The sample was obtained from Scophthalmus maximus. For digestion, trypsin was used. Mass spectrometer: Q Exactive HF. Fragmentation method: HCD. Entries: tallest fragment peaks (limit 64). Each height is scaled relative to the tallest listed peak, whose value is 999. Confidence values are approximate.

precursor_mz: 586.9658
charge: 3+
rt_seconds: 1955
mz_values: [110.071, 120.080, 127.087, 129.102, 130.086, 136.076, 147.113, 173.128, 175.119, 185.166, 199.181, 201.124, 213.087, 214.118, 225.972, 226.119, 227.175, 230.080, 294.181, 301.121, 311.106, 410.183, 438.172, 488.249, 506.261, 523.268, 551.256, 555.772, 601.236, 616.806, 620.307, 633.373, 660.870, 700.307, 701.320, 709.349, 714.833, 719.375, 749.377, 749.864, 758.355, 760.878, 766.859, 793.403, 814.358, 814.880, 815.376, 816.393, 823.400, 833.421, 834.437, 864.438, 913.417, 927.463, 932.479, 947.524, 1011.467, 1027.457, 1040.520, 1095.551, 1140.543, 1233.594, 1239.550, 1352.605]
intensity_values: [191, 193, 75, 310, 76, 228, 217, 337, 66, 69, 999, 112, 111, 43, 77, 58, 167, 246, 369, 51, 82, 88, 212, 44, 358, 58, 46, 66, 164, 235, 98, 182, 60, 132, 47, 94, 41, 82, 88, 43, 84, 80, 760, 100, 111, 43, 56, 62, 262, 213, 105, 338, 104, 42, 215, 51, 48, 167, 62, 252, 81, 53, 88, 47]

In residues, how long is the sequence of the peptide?
A total of 15 residues.

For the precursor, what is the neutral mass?
Using (m/z − 1.00728) × 3, the mass is 1757.876 Da.

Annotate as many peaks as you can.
[(147.113, "y1 +K"), (294.181, "y2 +F"), (506.261, "y4 +PD"), (620.307, "y5 +N"), (719.375, "y6 +V"), (833.421, "y7 +N"), (932.479, "y8 +V"), (1095.551, "y9 +Y"), (616.806, "y10++ +H"), (709.349, "y12++ +NA"), (766.859, "y13++ +D"), (823.400, "y14++ +I"), (227.175, "b2 +LI"), (1040.520, "b9"), (129.102, "y1-H2O"), (130.086, "y1-NH3"), (488.249, "y4-H2O"), (816.393, "y7-NH3"), (758.355, "y13-NH3++"), (814.880, "y14-NH3++"), (199.181, "a2"), (213.087, "int PD"), (214.118, "int VN"), (438.172, "int DNAH"), (110.071, "immonium H"), (120.080, "immonium F"), (136.076, "immonium Y"), (815.376, "y14-NH3++ M+1")]

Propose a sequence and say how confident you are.
LIDNAHYVNVNPDFK
Match confidence: secure, 99%

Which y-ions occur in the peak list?
y1, y2, y4, y5, y6, y7, y8, y9, y10, y12, y13 and y14.

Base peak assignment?
The signal at m/z 199.181 is annotated a2: the first 2 residues (LI), charge 1+, minus CO.

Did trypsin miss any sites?
Missed sites: 0.